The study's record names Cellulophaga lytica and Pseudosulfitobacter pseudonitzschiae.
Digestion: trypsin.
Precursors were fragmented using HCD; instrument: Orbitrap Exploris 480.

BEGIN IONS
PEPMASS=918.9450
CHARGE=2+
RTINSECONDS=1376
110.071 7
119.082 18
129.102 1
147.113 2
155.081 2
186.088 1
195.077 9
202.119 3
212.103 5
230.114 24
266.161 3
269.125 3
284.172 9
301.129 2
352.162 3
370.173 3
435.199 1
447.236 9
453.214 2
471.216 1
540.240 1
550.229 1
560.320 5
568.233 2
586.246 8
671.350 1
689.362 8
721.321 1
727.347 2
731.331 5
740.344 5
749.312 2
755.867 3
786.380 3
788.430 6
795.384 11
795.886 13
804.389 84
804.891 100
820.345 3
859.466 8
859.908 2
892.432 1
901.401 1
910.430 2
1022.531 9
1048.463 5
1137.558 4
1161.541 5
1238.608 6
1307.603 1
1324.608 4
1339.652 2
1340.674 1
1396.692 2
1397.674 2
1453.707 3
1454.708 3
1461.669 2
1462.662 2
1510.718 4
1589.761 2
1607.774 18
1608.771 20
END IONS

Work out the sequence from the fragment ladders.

The precursor ion (m/z 918.9450, charge 2+) has a neutral mass of 1835.875 Da.

y fragments, read from the C-terminus, starting with one water and one proton (19.018):
y1 147.113: +128.095 = K
y2 284.172: +137.059 = H
y3 447.236: +163.064 = Y
y4 560.320: +113.084 = L/I
y5 689.362: +129.042 = E
y6 788.430: +99.068 = V
y7 859.466: +71.036 = A
y8 1022.531: +163.065 = Y
y9 1137.558: +115.027 = D
y10 1238.608: +101.050 = T
y11 1339.652: +101.044 = T
y 1453.707: +114.055 = a mass that would fit N, or G + G
y 1510.718: +57.011 = G
y 1607.774: +97.056 = P
MH+ exceeds the last y ion by 229.11, corresponding to perhaps Q + T (order unknown)

The steps fix (229.11 Da)PG(114.055 Da)TTDYAVELYHK, where a mass stands for residues that they leave open. L = Leu or Ile.

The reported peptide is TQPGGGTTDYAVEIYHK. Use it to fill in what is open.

229.11 Da is TQ, whose residues add up to 229.106.
114.055 Da is GG, whose residues add up to 114.043.
Total: 1835.869 Da calculated, 1835.875 Da from the precursor.

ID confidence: almost certain
Fragment assignments: 804.891 -> y_15^2+ isotope; 804.389 -> y_15^2+; 230.114 -> b_2; 1608.771 -> y_15 isotope; 1607.774 -> y_15; 795.886 -> y_15-H2O^2+ isotope; 795.384 -> y_15-H2O^2+; 284.172 -> y_2; 447.236 -> y_3; 1022.531 -> y_8; 689.362 -> y_5; 859.466 -> y_7; 110.071 -> immonium H; 1238.608 -> y_10; 788.430 -> y_6; 560.320 -> y_4; 212.103 -> b_2-H2O; 1137.558 -> y_9; 1510.718 -> y_14; 269.125 -> PGGG internal; 755.867 -> y_14^2+; 266.161 -> y_2-H2O; 1454.708 -> y_13 isotope; 202.119 -> a_2; 370.173 -> PGGGT internal; 1453.707 -> y_13; 859.908 -> y_16-NH3^2+; 1339.652 -> y_11; 301.129 -> YH internal; 155.081 -> PG internal; 1589.761 -> y_15-H2O; 147.113 -> y_1; 727.347 -> y_13^2+; 910.430 -> precursor-NH3^2+; 129.102 -> y_1-H2O; 671.350 -> y_5-H2O